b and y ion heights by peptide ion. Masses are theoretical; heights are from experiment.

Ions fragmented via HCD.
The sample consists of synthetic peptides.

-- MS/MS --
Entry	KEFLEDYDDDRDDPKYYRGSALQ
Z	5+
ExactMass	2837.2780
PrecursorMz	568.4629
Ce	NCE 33
      peak_mz    norm. int.    Annotation
-----------------------------------------
     147.0764            93            y1
     258.1448            16            b2
     260.1605             4            y2
     324.1736             2          b5++
     405.2133            24            b3
     518.2973            24            b4
     543.2905             4          y9++
     591.8170            28         y10++
     631.3522             2            y6
     647.3399             8            b5
     649.3304             3         y11++
     762.3668            12            b6
     771.3232             3         b12++
     794.4155             2            y7
     828.8366           100         b13++
     836.7032             2        b20+++
     860.3822            16        b21+++
     861.0541            14        y21+++
     957.4789             9            y8
    1155.4840             3            b9

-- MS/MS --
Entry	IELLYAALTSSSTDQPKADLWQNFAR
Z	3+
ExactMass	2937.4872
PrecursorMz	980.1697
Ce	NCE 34
      peak_mz    norm. int.    Annotation
-----------------------------------------
     175.1190            14            y1
     243.1339           100            b2
     246.1561             3            y2
     356.2180            57            b3
     393.2245             4            y3
     469.3021             5            b4
     507.2674            10            y4
     635.3260            10            y5
     673.3542             8         y11++
     703.4025             2            b6
     737.3835             3         y12++
     774.4396             3            b7
     794.8970             3         y13++
     821.4053            12            y6
     845.4208             4         y14++
     888.9368             4         y15++
     932.4528             6         y16++
     934.4894            22            y7
     975.9689            11         y17++
    1026.4927            17         y18++
    1049.5164            13            y8
    1083.0347            12         y19++
    1118.5532            13         y20++
    1120.5535            15            y9
    1154.0718            12         y21++
    1235.6035            11         y22++
    1248.6484             4           y10
    1345.7012            41           y11
    1473.7598            10           y12
    1588.7866             5           y13
    1689.8344             2           y14
    1690.8534             3           b16
    1776.8663             3           y15
    1863.8984             2           y16
    1950.9304             2           y17

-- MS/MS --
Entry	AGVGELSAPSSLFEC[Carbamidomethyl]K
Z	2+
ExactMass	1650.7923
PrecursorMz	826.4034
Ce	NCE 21
      peak_mz    norm. int.    Annotation
-----------------------------------------
     147.1128             3            y1
     228.1343             3            b3
     285.1557             3            b4
     307.1435             9            y2
     414.1983            18            b5
     436.1860             8            y3
     527.2824            27            b6
     583.2545            10            y4
     614.3144            14            b7
     619.8079             2         y11++
     685.3515            35            b8
     696.3385             2            y5
     712.8400             9         y13++
     762.3741             7         y14++
     783.3705             4            y6
     870.4026             2            y7
     956.4683             2           b11
     967.4553           100            y8
    1038.4924            28            y9
    1069.5524             3           b12
    1125.5245            55           y10
    1216.6208             3           b13
    1238.6085            21           y11
    1345.6635             3           b14
    1367.6511             3           y12
    1424.6726             5           y13

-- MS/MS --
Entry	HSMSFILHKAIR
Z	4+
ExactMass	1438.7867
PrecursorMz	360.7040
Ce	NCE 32
      peak_mz    norm. int.    Annotation
-----------------------------------------
     175.1190            75            y1
     225.0982            61            b2
     244.1712             6          y4++
     288.2030            10            y2
     312.7007            92          y5++
     356.1387            13            b3
     359.2401            40            y3
     361.1919            62         b9+++
     369.2427            32          y6++
     425.7847            16          y7++
     443.1707            24            b4
     487.3351           100            y4
     499.3189             5          y8++
     590.2391             5            b5
     608.3552             5         y10++
     624.3940            45            y5
     737.4781            21            y6
     850.5621             4            y7

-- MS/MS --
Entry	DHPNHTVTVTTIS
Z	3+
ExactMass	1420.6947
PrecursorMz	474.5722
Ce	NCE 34
      peak_mz    norm. int.    Annotation
-----------------------------------------
     106.0499           100            y1
     110.0706            25        imm(H)
     127.0502             1          b2++
     219.1339            13            y2
     253.0931            95            b2
     351.6513             8          b6++
     401.1855            15          b7++
     451.7094            56          b8++
     501.2436            11          b9++
     551.7675             5         b10++
     601.2477             2            b5
     702.2954             3            b6
     801.3638             9            b7
     902.4115             5            b8
    1001.4799             3            b9

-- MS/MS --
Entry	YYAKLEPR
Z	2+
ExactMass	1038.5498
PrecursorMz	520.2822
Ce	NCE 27
      peak_mz    norm. int.    Annotation
-----------------------------------------
     175.1190             4            y1
     272.1717           100            y2
     321.7003             9          y5++
     327.1339            41            b2
     357.2189            46          y6++
     398.1711            14            b3
     401.2143            15            y3
     438.7505            46          y7++
     514.2984            57            y4
     526.2660             5            b4
     639.3501             7            b5
     642.3933            33            y5
     713.4304            85            y6
     768.3926            31            b6
     865.4454             1            b7
     876.4938             7            y7